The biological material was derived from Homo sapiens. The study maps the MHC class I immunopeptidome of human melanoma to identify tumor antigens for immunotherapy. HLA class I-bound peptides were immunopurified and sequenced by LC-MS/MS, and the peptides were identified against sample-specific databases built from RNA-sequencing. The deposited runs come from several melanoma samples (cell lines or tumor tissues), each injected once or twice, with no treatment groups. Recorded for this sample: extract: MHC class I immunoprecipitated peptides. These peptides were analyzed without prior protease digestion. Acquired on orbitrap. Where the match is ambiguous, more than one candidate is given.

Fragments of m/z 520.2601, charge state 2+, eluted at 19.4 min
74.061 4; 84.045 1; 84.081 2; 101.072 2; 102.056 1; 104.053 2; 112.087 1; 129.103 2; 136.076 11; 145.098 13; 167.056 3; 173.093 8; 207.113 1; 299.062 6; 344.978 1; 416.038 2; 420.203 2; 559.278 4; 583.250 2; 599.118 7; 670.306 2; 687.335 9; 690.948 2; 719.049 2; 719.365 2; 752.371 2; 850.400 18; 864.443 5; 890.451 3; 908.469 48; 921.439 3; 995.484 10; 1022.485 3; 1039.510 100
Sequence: TAYQRNRM
Assignment confidence: 0.90
Alternative assignments: none
PTMs: none
Chemical formula: C42H70N16O13S
Calculated monoisotopic mass: 1038.5029 Da
Precursor error: +2.6 ppm
Matched intensity: 64%
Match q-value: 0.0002
Neutral mass: 1038.506 Da
Peaks accounted for:
420.203: y3
173.093: b2
890.451: b7
559.278: y4-NH3
687.335: y5-NH3
850.400: y6-NH3
921.439: y7-NH3
74.061: a1
145.098: a2
1039.510: precursor
84.045: imm. Q-NH3
101.072: imm. Q
104.053: imm. M
112.087: imm. R-NH3
136.076: imm. Y